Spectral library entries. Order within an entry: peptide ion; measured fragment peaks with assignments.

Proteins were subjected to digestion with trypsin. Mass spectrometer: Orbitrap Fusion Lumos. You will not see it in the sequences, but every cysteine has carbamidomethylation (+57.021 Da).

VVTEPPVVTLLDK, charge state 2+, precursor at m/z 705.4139
110.0712: 3 / 129.1019: 2 = y1-18
130.0859: 2 = y1-17 / 136.0752: 2
147.1127: 4 = y1 / 169.1333: 2 = PV-28 internal
171.1490: 24 = a2 / 183.1123: 1 = VT-18 internal
185.0917: 1 / 197.1289: 2 = PV internal
199.1439: 17 = b2 / 201.1228: 2 = VT internal
203.1021: 3 = TE-28 internal / 207.1126: 1
213.0867: 2 = TE-18 internal / 231.0974: 6 = TE internal
262.1387: 2 = y2 / 282.1806: 8 = b3-18
294.1828: 3 = PPV internal / 296.1964: 1 = PVV internal
300.1914: 6 = b3 / 312.1541: 1 = VTE-18 internal
330.1672: 1 = VTE internal / 340.1519: 1
378.0909: 1 / 383.2300: 2
393.2497: 5 = PPVV internal / 411.2240: 3 = b4-18
429.2317: 1 = b4 / 488.3063: 2 = y4
494.2971: 3 = PPVVT internal / 579.3817: 1
589.3596: 7 = y5 / 607.3802: 4 = PPVVTL internal
623.3305: 1 = b6 / 688.4280: 5 = y6
720.4642: 4 / 738.4435: 1
787.4818: 2 = y7 / 835.4951: 9
853.5096: 1 / 884.5416: 19 = y8
963.5776: 1 = y9-18 / 981.5953: 100 = y9
1110.6509: 1 = y10 / 1111.6344: 1
1211.6833: 15 = y11
Certainty: 99%

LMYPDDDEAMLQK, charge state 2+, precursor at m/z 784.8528
101.0708: 4 = Q immonium / 129.1020: 5 = y1-18
130.0858: 3 = y1-17 / 136.0755: 44 = Y immonium
147.1127: 6 = y1 / 169.1333: 36
175.1183: 3 / 185.0920: 3 = PD-28 internal
198.0871: 4 / 213.0864: 5 = PD internal
216.0974: 4 / 217.1366: 67 = a2
233.1282: 3 / 240.1339: 2
242.1490: 3 = LQ internal / 245.1314: 42 = b2
257.1591: 5 = y2-18 / 258.1440: 8 = y2-17
267.1157: 4 / 275.1709: 6 = y2
311.1713: 8 / 314.1703: 6
316.1136: 3 = DEA internal / 328.1133: 7 = PDD internal
363.1724: 2 / 388.2537: 9 = y3
408.1951: 2 = b3 / 425.1293: 2
431.1397: 3 = DDEA internal / 443.1394: 12 = PDDD internal
458.2238: 12 / 511.2502: 3
519.2953: 9 = y4 / 526.1812: 2
529.2610: 22 / 544.1832: 3
546.1653: 2 / 554.1743: 3
572.1776: 6 / 582.2865: 2
583.2737: 6 / 590.3320: 9 = y5
600.2980: 21 / 615.2241: 2
625.2108: 5 / 643.2182: 18 = PDDDEA internal
662.7906: 6 = y11^2+ / 677.2079: 2
698.2620: 9 / 719.3723: 9 = y6
756.2521: 3 / 774.2585: 17
806.2922: 2 / 834.4033: 7 = y7
859.3443: 3 / 887.3408: 10
949.4332: 13 = y8 / 1015.3914: 6
1064.4541: 25 = y9 / 1143.4843: 3
1143.4926: 4 = y10-18 / 1161.5066: 100 = y10
1324.5756: 7 = y11 / 1325.5592: 3
Certainty: 99%

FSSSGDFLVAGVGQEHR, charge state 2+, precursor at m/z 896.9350
120.0806: 15 = F immonium / 126.0550: 10
138.0547: 9 / 175.0713: 3 = SS internal
175.1186: 15 = y1 / 178.1888: 3
204.0861: 6 / 205.0994: 4
207.1127: 7 = a2 / 217.0967: 5 = b2-18
233.0933: 5 / 235.1071: 7 = b2
246.1559: 7 / 252.1451: 3
260.0876: 6 = SGD internal / 261.1590: 4 = FL internal
286.1166: 2 / 304.1306: 15 = b3-18
312.1771: 19 = y2 / 320.1243: 3 = GDF internal
329.1089: 3 / 347.1195: 6 = SSGD internal
398.1293: 3 / 407.1571: 3 = SGDF internal
416.1414: 4 / 434.1521: 5
441.2198: 4 = y3 / 466.1927: 2 = b5
476.1791: 3 / 494.1916: 3
502.2240: 3 / 515.3174: 14
520.2399: 3 / 527.1825: 3
536.2003: 3 / 545.1979: 6
563.2074: 8 = b6-18 / 581.2172: 7 = b6
609.2784: 3 = y5-17 / 626.2993: 28 = y5
628.4069: 2 / 649.2822: 3
658.2817: 5 / 694.3057: 2
700.2945: 3 = a7 / 725.3685: 8 = y6
728.2878: 3 = b7 / 765.3649: 5 = y7-17
782.3890: 56 = y7 / 793.3848: 3
823.3665: 3 = b8-18 / 836.4010: 5 = y8-17
853.4255: 100 = y8 / 935.4742: 5 = y9-17
952.4939: 74 = y9 / 1065.5765: 40 = y10
1085.6152: 16 / 1186.6578: 5
1212.6432: 23 = y11 / 1327.6715: 7 = y12
1384.6755: 8 / 1471.7366: 3 = y14
1558.7472: 5 = y15 / 1588.8633: 3
Certainty: 99%